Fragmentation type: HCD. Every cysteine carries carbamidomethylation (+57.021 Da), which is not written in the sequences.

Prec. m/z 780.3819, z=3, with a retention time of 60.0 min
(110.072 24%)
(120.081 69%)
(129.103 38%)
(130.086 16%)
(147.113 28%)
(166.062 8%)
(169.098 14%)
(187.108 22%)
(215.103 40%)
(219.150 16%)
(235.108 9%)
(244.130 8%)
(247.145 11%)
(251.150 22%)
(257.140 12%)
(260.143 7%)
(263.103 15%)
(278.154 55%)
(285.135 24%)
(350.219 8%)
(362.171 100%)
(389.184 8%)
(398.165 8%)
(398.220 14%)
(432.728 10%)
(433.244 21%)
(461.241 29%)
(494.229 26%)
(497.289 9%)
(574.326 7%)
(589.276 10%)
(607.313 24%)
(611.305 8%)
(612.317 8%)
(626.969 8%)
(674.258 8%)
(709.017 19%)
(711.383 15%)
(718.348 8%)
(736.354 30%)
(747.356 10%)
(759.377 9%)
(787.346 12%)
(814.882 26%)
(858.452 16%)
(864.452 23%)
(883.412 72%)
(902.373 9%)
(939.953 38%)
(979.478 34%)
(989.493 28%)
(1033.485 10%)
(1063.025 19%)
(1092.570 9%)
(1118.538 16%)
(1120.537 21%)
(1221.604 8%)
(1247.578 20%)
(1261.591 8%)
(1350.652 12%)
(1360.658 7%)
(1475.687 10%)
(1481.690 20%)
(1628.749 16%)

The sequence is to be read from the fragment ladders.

Precursor: m/z 780.3819; charge: 3+; neutral mass: 2338.124 Da.

y series, C-terminal end first, starting from the mass of water plus a proton (19.018):
y1 147.113: +128.095 = K
y2 278.154: +131.041 = M
y4 494.229: +216.075 = perhaps D + T, or E + S (order unknown)
y5 607.313: +113.084 = L/I
y6 736.354: +129.041 = E
y7 864.452: +128.098 = K
y8 979.478: +115.026 = D
y9 1092.570: +113.092 = L/I
y10 1221.604: +129.034 = E
y11 1350.652: +129.048 = E
y12 1481.690: +131.038 = M
y13 1628.749: +147.059 = F
Gap from the last y ion to MH+: 710.38 = a stretch that the mass alone does not identify

b ladder (N-terminus first), start = proton (1.007):
b2 215.103: +214.096 = perhaps D + V (order unknown)
b3 362.171: +147.068 = F
b4 461.241: +99.070 = V
b5 574.326: +113.085 = L/I
b6 711.383: +137.057 = H
b7 858.452: +147.069 = F
b8 989.493: +131.041 = M
b9 1118.538: +129.045 = E
b10 1247.578: +129.040 = E
b11 1360.658: +113.080 = L/I
b12 1475.687: +115.029 = D

The steps fix [214.096]FVLHFMEELDKEL[216.075]MK, where a mass stands for residues that they leave open. Mass does not tell L from I, so L stands for either.

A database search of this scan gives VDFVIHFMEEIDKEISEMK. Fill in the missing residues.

214.096: VD, 214.095 by calculation
216.075: SE, 216.075 by calculation
Total: 2338.123 Da calculated, 2338.124 Da from the precursor.

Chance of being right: 99%
Marked peaks: 110.072: immonium H, 120.081: immonium F, 129.103: y1-H2O, 130.086: y1-NH3, 147.113: y1, 187.108: a2, 215.103: b2, 219.150: internal-FV-CO, 235.108: internal-DF-CO, 244.130: internal-DK, 247.145: internal-FV, 251.150: internal-IH, 257.140: internal-HF-CO, 260.143: y2-H2O, 263.103: internal-DF, 278.154: y2, 285.135: internal-HF, 350.219: internal-VIH, 362.171: b3, 389.184: y3-H2O, 398.220: internal-IHF, 432.728: y7(2+), 433.244: a4, 461.241: b4, 494.229: y4, 497.289: internal-FVIH, 574.326: b5, 607.313: y5, 611.305: y10(2+), 709.017: y17(3+), 711.383: b6, 718.348: y6-H2O, 736.354: y6, 747.356: y18(3+), 814.882: y13(2+), 858.452: b7, 864.452: y7, 883.412: y14(2+), 939.953: y15(2+), 979.478: y8, 989.493: b8, 1063.025: y17(2+), 1092.570: y9, 1118.538: b9, 1120.537: y18(2+), 1221.604: y10, 1247.578: b10, 1350.652: y11, 1360.658: b11, 1475.687: b12, 1481.690: y12, 1628.749: y13